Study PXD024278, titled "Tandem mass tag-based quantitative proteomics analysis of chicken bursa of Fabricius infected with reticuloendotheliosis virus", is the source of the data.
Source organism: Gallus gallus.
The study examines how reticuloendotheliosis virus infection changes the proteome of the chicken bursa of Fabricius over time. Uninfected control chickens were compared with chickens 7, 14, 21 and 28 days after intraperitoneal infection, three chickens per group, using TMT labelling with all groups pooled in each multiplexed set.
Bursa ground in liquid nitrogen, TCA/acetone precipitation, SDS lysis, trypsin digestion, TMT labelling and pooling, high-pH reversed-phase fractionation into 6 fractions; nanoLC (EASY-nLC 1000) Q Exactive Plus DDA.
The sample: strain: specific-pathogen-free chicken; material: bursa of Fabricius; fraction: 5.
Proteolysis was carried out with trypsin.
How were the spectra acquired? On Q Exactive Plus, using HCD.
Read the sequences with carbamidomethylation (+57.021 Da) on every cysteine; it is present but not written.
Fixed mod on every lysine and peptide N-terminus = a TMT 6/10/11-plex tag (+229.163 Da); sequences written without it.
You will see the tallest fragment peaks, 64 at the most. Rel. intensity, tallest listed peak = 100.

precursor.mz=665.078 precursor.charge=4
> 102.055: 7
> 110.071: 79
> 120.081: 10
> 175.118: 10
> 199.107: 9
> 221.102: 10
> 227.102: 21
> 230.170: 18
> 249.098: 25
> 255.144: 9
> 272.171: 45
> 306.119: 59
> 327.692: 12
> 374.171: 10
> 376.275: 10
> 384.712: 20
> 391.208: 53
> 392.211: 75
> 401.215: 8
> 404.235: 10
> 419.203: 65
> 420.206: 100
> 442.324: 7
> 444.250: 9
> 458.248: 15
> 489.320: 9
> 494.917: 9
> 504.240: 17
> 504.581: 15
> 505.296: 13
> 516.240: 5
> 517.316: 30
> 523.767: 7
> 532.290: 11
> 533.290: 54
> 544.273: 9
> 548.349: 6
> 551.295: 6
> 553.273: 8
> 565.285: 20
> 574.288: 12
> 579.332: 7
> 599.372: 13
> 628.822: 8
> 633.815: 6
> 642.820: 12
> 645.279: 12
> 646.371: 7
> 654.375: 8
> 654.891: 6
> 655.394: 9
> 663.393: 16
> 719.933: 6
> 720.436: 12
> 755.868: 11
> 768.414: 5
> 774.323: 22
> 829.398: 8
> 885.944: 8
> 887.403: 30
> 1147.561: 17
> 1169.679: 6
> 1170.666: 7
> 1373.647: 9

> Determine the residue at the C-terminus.
R (arginine).

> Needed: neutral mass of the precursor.
With 1.00728 as the proton mass, (m/z − 1.00728) × 4 = 2656.283 Da.

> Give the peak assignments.
175.118 [y1 +R], 272.171 [y2 +P], 401.215 [y3 +E], 516.240 [y4 +D], 645.279 [y5 +E], 774.323 [y6 +E], 887.403 [y7 +L], 1373.647 [y11], 404.235 [b2 +SS], 517.316 [b3 +I], 654.375 [b4 +H], 327.692 [b4^2], 768.414 [b5 +N], 384.712 [b5^2], 458.248 [b6^2 +F], 523.767 [b7^2 +M], 1147.561 [b8 +T], 574.288 [b8^2], 642.820 [b9^2 +H], 755.868 [b11^2 +PE], 504.240 [b11^3], 829.398 [b12^2 +F], 553.273 [b12^3], 885.944 [b13^2 +I], 255.144 [y2-NH3], 565.285 [b8-H2O^2], 633.815 [b9-H2O^2], 489.320 [a3], 199.107 [internal-PE-CO], 227.102 [internal-PE], 374.171 [internal-PEF], 102.055 [Imm-E], 110.071 [Imm-H], 120.081 [Imm-F], 230.170 [cleaved tag]

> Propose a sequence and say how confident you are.
SSIHNFMTHPEFILEEDEPR, probability 99%

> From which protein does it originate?
Calcium-transporting ATPase (ATP2B4, A0A1D5PJX0), residues 1129 to 1148.